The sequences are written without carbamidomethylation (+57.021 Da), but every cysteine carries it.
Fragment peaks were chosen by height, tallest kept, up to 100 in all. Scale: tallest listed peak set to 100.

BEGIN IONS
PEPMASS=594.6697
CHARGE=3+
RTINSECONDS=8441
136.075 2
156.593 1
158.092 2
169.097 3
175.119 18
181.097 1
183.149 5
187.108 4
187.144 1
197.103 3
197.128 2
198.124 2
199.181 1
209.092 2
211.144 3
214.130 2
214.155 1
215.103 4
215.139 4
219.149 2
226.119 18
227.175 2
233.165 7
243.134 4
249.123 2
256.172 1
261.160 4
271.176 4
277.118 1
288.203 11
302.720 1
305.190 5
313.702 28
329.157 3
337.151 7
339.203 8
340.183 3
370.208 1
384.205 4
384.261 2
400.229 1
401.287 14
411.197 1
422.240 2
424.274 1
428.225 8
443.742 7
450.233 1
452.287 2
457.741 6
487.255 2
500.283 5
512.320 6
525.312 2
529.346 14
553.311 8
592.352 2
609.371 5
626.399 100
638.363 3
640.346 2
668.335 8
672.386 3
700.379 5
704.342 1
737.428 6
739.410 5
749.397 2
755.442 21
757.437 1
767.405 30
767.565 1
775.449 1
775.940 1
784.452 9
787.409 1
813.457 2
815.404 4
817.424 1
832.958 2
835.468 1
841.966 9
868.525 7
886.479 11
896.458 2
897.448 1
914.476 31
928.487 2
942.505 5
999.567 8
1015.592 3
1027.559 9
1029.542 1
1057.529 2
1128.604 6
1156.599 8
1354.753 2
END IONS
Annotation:
175.119: y1 +R
288.203: y2 +L
401.287: y3 +I
529.346: y4 +Q
626.399: y5 +P
313.702: y5²⁺
755.442: y6 +E
868.525: y7 +L
1015.592: y8 +F
784.452: y13²⁺
841.966: y14²⁺ +N(+0.98)
215.103: b2 +VN(+0.98)
428.225: b4 +GR
638.363: b6 +PL
767.405: b7 +E
384.205: b7²⁺
914.476: b8 +F
457.741: b8²⁺
1027.559: b9 +L
1156.599: b10 +E
158.092: y1-NH3
271.176: y2-NH3
384.261: y3-NH3
512.320: y4-NH3
609.371: y5-NH3
305.190: y5-NH3²⁺
737.428: y6-H2O
775.449: y13-H2O²⁺
775.940: y13-NH3²⁺
832.958: y14-H2O²⁺
411.197: b4-NH3
749.397: b7-H2O
896.458: b8-H2O
897.448: b8-NH3
187.108: a2
400.229: a4
739.410: a7
886.479: a8
999.567: a9
1128.604: a10
183.149: internal PL-CO
198.124: internal PQ-CO
199.181: internal IL-CO
211.144: internal PL
214.130: internal GR
215.139: internal LE-CO
226.119: internal PQ
227.175: internal IL
233.165: internal FL-CO
243.134: internal LE
249.123: internal EF-CO
261.160: internal FL
277.118: internal EF
329.157: internal N(+0.98)GR
339.203: internal PQI
452.287: internal PQIL
487.255: internal PLEF
First choice: VN(+0.98)GRPLEFLEPQILR, 99%
Chemical formula: C81H132N22O23
Calculated mass: 1780.9836 Da
Share of listed intensity explained: 82%
Bonds covered: 12 of 14
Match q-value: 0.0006
Protein's organism: Caenorhabditis elegans
Order taken from the database: G3-R4, P5-L6

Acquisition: The study's record names Caenorhabditis elegans and Homo sapiens. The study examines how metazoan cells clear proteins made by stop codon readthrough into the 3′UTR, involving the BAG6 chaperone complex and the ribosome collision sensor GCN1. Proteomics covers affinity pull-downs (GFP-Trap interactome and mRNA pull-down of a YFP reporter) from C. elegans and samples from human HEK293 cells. Proteolysis: trypsin. Spectra were recorded on Q Exactive HF using HCD fragmentation.